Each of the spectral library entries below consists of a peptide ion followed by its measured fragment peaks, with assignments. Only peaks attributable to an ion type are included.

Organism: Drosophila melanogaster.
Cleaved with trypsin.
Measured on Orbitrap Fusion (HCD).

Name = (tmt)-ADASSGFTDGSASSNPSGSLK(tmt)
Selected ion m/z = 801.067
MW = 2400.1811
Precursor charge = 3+
(120.081, 30)[immonium F] (217.082, 8)[int. TD] (230.170, 38)[whole tag] (274.103, 5)[int. DAS] (301.207, 7)[b1]
(376.275, 55)[y1] (409.252, 12)[y6++] (416.234, 31)[b2] (487.271, 18)[b3] (489.359, 26)[y2]
(574.303, 25)[b4] (576.392, 17)[y3] (633.341, 5)[a5] (633.413, 42)[y4] (643.325, 7)[b5-H2O]
(661.335, 24)[b5] (700.346, 12)[b6-H2O] (718.357, 77)[b6] (720.445, 41)[y5] (817.498, 100)[y6]
(837.430, 22)[a7] (865.425, 50)[b7] (931.541, 10)[y7] (948.462, 8)[b8-H2O] (966.473, 14)[b8]
(1018.573, 7)[y8] (1081.499, 24)[b9] (1105.605, 7)[y9] (1138.521, 8)[b10] (1207.541, 7)[b11-H2O]
(1225.553, 7)[b11] (1226.556, 7)[b11 isotope]
Est. probability: 99%

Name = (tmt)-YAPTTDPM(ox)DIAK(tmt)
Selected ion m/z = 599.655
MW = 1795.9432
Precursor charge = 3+
(230.170, 27)[whole tag] (245.095, 16)[int. PM(ox)] (263.070, 6)[int. M(ox)D] (360.122, 39)[int. DPM(ox)] (365.238, 8)[a1]
(376.276, 35)[y1] (393.234, 30)[b1] (415.182, 4)[int. PTTD] (428.260, 7)[y6-CH4SO++] (436.276, 11)[a2]
(447.313, 100)[y2] (460.260, 13)[y6++] (464.271, 62)[b2] (560.397, 30)[y3] (644.361, 5)[b4-H2O]
(662.372, 14)[b4] (675.424, 47)[y4] (735.424, 4)[a5] (745.409, 5)[b5-H2O] (758.462, 13)[y5-CH4SO]
(763.419, 9)[b5] (822.460, 5)[y5] (855.515, 6)[y6-CH4SO] (860.436, 5)[b6-H2O] (878.447, 80)[b6]
Est. probability: 99%

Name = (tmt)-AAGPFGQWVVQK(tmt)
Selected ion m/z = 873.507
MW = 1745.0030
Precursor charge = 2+
(159.092, 12)[immonium W] (230.170, 100)[whole tag] (273.212, 24)[a1] (301.207, 43)[b1] (344.249, 14)[a2]
(372.244, 38)[b2] (376.275, 47)[y1] (429.266, 36)[b3] (430.208, 9)[int. PFGQ] (487.307, 9)[y2-NH3]
(504.334, 48)[y2] (603.402, 52)[y3] (645.392, 17)[a5] (673.387, 18)[b5] (702.471, 27)[y4]
(730.408, 15)[b6] (830.472, 13)[a7] (858.467, 53)[b7] (864.996, 6)[p-NH3++] (888.550, 25)[y5]
(1016.551, 15)[a8] (1016.609, 6)[y6] (1044.546, 30)[b8] (1073.630, 14)[y7] (1115.620, 7)[a9]
(1143.614, 27)[b9] (1242.683, 14)[b10] (1317.750, 9)[y9] (1370.741, 6)[b11] (1374.772, 11)[y10]
(1445.810, 7)[y11]
Est. probability: 99%

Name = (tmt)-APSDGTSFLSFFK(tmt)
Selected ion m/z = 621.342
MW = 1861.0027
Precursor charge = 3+
(120.081, 100)[immonium F] (201.123, 4)[int. LS] (207.113, 19)[int. SF-CO] (230.170, 29)[whole tag] (235.107, 7)[int. SF]
(273.212, 5)[a1] (301.207, 24)[b1] (376.275, 59)[y1] (485.292, 10)[b3] (523.344, 94)[y2]
(600.318, 36)[b4] (657.340, 20)[b5] (670.412, 38)[y3] (730.393, 6)[a6] (739.433, 4)[y4-H2O]
(740.378, 11)[b6-H2O] (757.444, 68)[y4] (758.387, 16)[b6] (817.425, 7)[a7] (827.409, 56)[b7-H2O]
(845.419, 45)[b7] (870.528, 13)[y5] (964.493, 11)[a8] (974.477, 7)[b8-H2O] (975.481, 7)[b8-H2O isotope]
(992.488, 21)[b8] (1174.593, 6)[b10-H2O] (1175.596, 8)[b10-H2O isotope]
Est. probability: 99%

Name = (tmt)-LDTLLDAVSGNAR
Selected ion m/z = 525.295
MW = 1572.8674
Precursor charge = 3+
(158.092, 4)[y1-NH3] (159.076, 4)[int. DA-CO] (175.119, 11)[y1] (187.071, 4)[int. DA] (229.118, 14)[int. LD]
(229.129, 5)[y2-NH3] (230.170, 5)[whole tag] (246.156, 2)[y2] (259.103, 5)[int. SGN] (315.259, 2)[a1]
(330.140, 4)[int. SGNA] (343.172, 4)[y3-NH3] (343.254, 6)[b1] (360.199, 3)[y3] (400.194, 3)[y4-NH3]
(417.220, 28)[y4] (458.281, 26)[b2] (487.226, 6)[y5-NH3] (504.252, 100)[y5] (531.333, 8)[a3]
(541.318, 10)[b3-H2O] (559.328, 68)[b3] (603.321, 34)[y6] (644.418, 18)[a4] (654.402, 9)[b4-H2O]
(672.413, 93)[b4] (674.358, 25)[y7] (785.497, 13)[b5] (789.385, 34)[y8] (900.524, 55)[b6]
(902.469, 4)[y9] (971.561, 16)[b7]
Est. probability: 99%

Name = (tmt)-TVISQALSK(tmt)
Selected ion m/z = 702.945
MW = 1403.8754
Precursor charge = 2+
(230.170, 100)[whole tag] (303.223, 7)[a1] (331.218, 28)[b1] (376.275, 49)[y1] (402.291, 9)[a2]
(430.286, 34)[b2] (463.307, 22)[y2] (543.370, 23)[b3] (576.391, 17)[y3] (630.402, 10)[b4]
(647.429, 22)[y4] (693.940, 7)[p-H2O++] (740.450, 6)[b5-H2O] (758.461, 15)[b5] (775.487, 8)[y5]
(829.499, 18)[b6] (862.520, 31)[y6] (942.582, 9)[b7] (975.603, 16)[y7] (1074.672, 9)[y8]
Est. probability: 99%